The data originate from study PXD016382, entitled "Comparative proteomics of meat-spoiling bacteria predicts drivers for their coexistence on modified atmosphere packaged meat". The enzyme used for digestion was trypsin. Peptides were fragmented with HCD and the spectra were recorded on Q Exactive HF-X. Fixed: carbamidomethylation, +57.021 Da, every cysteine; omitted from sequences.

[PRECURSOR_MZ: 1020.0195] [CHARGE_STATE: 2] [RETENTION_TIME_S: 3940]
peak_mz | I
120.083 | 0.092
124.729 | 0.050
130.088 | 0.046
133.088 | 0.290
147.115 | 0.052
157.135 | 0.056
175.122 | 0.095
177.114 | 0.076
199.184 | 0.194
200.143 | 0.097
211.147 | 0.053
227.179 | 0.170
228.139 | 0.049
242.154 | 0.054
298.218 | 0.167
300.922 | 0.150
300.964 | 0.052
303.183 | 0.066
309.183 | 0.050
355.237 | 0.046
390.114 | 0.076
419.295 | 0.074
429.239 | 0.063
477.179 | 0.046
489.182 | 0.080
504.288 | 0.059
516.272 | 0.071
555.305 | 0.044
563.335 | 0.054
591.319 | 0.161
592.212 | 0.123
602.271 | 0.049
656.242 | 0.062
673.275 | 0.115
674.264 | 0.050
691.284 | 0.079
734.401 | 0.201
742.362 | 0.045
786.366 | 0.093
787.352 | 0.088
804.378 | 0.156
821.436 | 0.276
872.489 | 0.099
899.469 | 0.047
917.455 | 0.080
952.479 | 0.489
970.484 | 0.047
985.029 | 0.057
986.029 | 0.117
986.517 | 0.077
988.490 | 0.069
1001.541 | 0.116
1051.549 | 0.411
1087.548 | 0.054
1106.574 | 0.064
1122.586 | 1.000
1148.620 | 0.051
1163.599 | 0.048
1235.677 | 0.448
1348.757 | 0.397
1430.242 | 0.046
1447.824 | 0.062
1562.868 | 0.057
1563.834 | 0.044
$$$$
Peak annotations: y1 (175.12); y2 (303.18); y4 (563.34); y6 (734.40); y7 (821.44); y8 (952.48); y9 (1051.55); y10 (1122.59); y11 (1235.68); y12 (1348.76); y13 (1447.82); y14 (1562.87); b4 (477.18); b5 (592.21); b6 (691.28); b7 (804.38); b8 (917.46); b9 (988.49); b10 (1087.55); b6-H2O (673.28); b6-NH3 (674.26); b7-H2O (786.37); b7-NH3 (787.35); b9-H2O (970.48); int. LI-CO (199.18); int. LI (227.18); int. LQ (242.15); int. LIA (298.22); int. NCD (390.11); int. NCDV (489.18); immonium F (120.08)
Peptide: TTNCDVLIAVMSGNFLQR
Conf.: secure
Close rivals: none close
Molecular formula: C86H143N25O28S2 | Mass error: +13.2 ppm | Cleavages seen: 12 of 17 | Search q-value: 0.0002 | From protein: tRNA(Met) cytidine acetate ligase (tmcAL, A0A7Z8G4C6) | Position in protein: 27-44 | Organism: Carnobacterium divergens